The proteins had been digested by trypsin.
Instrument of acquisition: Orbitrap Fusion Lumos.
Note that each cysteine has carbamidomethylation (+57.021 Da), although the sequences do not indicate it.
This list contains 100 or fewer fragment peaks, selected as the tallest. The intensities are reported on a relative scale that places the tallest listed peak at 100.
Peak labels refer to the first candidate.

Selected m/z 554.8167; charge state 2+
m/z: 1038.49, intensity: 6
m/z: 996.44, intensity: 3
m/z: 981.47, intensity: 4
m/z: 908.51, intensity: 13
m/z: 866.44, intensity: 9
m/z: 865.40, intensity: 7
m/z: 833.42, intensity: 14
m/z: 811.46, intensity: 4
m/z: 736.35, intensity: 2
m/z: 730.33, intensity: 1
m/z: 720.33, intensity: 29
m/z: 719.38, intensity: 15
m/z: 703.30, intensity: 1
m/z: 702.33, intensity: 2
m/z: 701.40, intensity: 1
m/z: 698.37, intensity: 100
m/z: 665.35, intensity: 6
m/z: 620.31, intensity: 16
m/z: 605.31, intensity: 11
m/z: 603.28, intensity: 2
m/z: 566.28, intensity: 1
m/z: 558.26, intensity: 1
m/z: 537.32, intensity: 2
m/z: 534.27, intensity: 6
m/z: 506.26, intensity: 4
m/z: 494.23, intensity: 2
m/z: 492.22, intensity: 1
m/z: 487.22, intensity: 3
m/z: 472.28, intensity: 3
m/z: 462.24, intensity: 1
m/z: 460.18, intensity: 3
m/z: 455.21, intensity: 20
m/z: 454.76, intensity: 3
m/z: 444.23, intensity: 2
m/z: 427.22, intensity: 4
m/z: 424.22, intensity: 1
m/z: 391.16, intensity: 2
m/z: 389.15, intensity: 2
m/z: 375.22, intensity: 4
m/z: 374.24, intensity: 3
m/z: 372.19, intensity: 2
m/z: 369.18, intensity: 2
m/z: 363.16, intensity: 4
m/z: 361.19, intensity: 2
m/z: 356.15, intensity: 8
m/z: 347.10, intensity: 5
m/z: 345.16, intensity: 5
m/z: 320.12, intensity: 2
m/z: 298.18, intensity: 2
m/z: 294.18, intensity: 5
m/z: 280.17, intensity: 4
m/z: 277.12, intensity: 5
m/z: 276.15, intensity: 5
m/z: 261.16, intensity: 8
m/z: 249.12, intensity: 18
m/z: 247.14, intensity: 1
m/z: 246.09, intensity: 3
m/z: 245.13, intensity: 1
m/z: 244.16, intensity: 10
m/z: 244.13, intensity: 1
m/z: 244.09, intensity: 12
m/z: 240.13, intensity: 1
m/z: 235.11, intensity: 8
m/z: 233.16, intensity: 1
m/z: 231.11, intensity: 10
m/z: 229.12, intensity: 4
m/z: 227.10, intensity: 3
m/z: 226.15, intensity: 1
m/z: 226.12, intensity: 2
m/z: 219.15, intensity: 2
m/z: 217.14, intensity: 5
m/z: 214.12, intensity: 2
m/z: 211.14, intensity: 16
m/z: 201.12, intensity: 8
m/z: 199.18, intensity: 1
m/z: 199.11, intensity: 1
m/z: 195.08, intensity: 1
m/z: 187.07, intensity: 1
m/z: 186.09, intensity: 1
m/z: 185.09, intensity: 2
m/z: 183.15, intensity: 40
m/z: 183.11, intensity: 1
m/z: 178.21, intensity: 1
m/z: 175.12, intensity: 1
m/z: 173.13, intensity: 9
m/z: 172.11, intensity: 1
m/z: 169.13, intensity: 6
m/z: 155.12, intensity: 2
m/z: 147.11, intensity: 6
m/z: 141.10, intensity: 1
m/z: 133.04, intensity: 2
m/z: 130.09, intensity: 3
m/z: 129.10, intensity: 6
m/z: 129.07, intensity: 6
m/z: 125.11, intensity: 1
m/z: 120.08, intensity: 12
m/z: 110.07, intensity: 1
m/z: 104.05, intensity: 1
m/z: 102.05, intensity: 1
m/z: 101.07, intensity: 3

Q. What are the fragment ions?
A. 147.11 = y1 +K, 244.16 = y2 +P, 472.28 = y4 +EV, 698.37 = y6 +PE, 811.46 = y7 +I, 908.51 = y8 +P, 454.76 = y8++, 201.12 = b2 +LS, 298.18 = b3 +P, 129.10 = y1-H2O, 130.09 = y1-NH3, 226.15 = y2-H2O, 183.11 = b2-H2O, 280.17 = b3-H2O, 173.13 = a2, 356.15 = PEE internal, 455.21 = PEEV internal, 566.28 = PIPEE internal, 665.35 = PIPEEV internal, 102.05 = imm E

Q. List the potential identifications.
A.
#1 LSPIPEEVPK (confidence 99%)